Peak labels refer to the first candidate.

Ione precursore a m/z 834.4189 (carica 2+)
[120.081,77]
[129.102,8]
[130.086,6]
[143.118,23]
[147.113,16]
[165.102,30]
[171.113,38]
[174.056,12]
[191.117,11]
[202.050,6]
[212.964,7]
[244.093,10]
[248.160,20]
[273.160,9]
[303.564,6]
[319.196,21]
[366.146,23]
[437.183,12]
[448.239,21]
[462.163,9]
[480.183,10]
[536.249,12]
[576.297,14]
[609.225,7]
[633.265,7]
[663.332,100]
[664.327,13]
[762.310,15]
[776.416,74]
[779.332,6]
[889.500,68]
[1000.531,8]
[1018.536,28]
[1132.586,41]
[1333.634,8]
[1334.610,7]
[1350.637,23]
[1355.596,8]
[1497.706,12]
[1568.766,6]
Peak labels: 147.113 is y1, 248.160 is y2, 319.196 is y3, 448.239 is y4, 576.297 is y5, 663.332 is y6, 776.416 is y7, 889.500 is y8, 1018.536 is y9, 1132.586 is y10, 1350.637 is y11, 1497.706 is y12, 1568.766 is y13, 171.113 is b2, 536.249 is b4, 779.332 is b6, 129.102 is y1-H2O, 130.086 is y1-NH3, 1000.531 is y9-H2O, 1333.634 is y11-NH3, 633.265 is b5-NH3, 762.310 is b6-NH3, 143.118 is a2, 244.093 is internal NE, 366.146 is internal FW(diox), 437.183 is internal AFW(diox), 462.163 is internal W(diox)NE, 480.183 is internal FW(diox)N, 609.225 is internal FW(diox)NE, 120.081 is imm. F
Assignment: VAFW(diox)NELLSQEATK
Estimated confidence: 0.90
Calculated mass: 1666.8203 Da; Share of listed intensity explained: 87%; Taxon: Bos taurus; Order not fixed by the main ion series: none

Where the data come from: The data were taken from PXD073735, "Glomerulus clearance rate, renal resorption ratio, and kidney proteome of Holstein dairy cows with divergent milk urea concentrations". The sample was taken from Bos taurus. Conditions of this sample: strain: German Holstein; material: kidney cortex and medulla; medium: total mixed ration, 15% crude protein. Protein digestion was performed with trypsin. Instrument for these spectra: Q Exactive HF.